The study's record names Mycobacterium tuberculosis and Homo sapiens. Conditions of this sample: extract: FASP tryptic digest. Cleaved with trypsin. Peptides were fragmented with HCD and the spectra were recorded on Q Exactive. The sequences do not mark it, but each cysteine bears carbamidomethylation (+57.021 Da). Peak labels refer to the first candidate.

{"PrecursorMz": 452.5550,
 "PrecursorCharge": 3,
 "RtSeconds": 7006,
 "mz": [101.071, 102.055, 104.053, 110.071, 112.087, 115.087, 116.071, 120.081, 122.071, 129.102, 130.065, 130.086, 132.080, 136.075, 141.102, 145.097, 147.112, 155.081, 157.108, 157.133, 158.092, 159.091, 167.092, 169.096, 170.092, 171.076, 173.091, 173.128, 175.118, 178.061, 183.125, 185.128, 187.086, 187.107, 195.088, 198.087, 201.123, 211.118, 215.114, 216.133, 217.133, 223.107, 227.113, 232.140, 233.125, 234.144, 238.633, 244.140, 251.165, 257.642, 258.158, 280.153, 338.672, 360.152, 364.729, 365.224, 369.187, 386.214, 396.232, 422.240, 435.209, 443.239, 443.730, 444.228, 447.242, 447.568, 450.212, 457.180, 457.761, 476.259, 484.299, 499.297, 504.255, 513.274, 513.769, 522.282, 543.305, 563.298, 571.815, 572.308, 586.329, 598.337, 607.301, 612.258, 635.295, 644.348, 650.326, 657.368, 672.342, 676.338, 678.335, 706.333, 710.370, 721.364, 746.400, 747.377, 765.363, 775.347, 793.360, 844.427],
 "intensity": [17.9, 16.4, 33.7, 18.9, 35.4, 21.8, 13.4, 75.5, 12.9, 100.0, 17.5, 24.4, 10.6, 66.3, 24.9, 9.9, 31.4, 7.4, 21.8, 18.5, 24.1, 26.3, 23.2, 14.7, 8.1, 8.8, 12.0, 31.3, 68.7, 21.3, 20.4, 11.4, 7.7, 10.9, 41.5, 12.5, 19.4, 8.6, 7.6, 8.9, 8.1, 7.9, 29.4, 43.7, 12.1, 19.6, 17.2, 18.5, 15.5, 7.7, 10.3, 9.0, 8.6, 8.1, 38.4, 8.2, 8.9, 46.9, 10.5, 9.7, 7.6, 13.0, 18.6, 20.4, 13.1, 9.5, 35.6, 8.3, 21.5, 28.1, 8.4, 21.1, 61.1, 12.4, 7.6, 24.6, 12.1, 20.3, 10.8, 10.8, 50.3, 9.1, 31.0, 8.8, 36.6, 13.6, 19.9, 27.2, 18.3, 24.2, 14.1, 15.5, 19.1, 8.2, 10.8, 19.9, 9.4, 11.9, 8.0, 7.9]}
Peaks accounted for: [(175.12, "y1 +R"), (450.21, "y3 +QM[+15.9949]"), (563.30, "y4 +L"), (650.33, "y5 +S"), (721.36, "y6 +A"), (244.14, "b2 +SR"), (504.26, "b4 +PY"), (635.30, "b5 +M"), (706.33, "b6 +A"), (793.36, "b7 +S"), (157.11, "y1-H2O"), (158.09, "y1-NH3"), (258.16, "y2-CH4SO"), (386.21, "y3-CH4SO"), (499.30, "y4-CH4SO"), (586.33, "y5-CH4SO"), (657.37, "y6-CH4SO"), (227.11, "b2-NH3"), (775.35, "b7-H2O"), (476.26, "a4"), (607.30, "a5"), (678.34, "parent(2+)"), (101.07, "immonium Q"), (104.05, "immonium M"), (112.09, "immonium R-NH3"), (136.08, "immonium Y")]
Assignment: SRPYMASLQM[+15.9949]R
Confidence: confident
Modified residues: oxidation on M10
Calculated mass: 1354.6486 Da
Mass error: -4.0 ppm
Intensity explained: 37%
Bond coverage: 7 of 10
Neutral mass: 1354.643 Da
Peptide ends: one end was not made by the enzyme